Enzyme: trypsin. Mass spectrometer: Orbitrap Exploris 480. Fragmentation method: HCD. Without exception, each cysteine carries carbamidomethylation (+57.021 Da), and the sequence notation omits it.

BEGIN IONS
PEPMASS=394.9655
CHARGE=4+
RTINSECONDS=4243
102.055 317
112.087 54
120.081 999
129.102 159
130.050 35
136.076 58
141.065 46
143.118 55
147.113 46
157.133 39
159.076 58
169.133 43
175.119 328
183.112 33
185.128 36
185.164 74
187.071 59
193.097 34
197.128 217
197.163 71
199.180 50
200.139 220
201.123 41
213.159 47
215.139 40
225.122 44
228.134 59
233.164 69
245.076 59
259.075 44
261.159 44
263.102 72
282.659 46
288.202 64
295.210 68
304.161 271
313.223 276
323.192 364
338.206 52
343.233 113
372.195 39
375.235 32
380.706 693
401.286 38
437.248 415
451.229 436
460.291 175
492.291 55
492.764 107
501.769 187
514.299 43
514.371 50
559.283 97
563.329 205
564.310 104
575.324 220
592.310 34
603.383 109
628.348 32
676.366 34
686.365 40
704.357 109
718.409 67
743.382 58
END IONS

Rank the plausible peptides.
KAIFDEIDNSLRR
Probability: 99%

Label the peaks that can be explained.
imm F = 120.081, y6^2 = 380.706, y7^2 = 437.248, y5^2 = 323.192, y1 = 175.119, imm E = 102.055, b3 = 313.223, b2 = 200.139, y8^2 = 501.769, b4 = 460.291, b6 = 704.357, y8-18^2 = 492.764, y9^2 = 559.283, internal FD = 263.102, internal IF-28 = 233.164, b3-18 = 295.210, internal DE = 245.076, y6-17 = 743.382, imm R-17 = 112.087, internal IF = 261.159, internal SL = 201.123, y6-17^2 = 372.195, internal AI-28 = 157.133, internal AI = 185.128, a6 = 676.366, b2-17 = 183.112, y5-17 = 628.348

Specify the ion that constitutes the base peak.
Ion imm F is the peak at m/z 120.081: the immonium ion of phenylalanine.

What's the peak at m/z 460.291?
Peak at m/z 460.291, assigned b4: the first 4 residues (KAIF), charge 1+.

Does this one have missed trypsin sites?
2, namely after K1 and R12.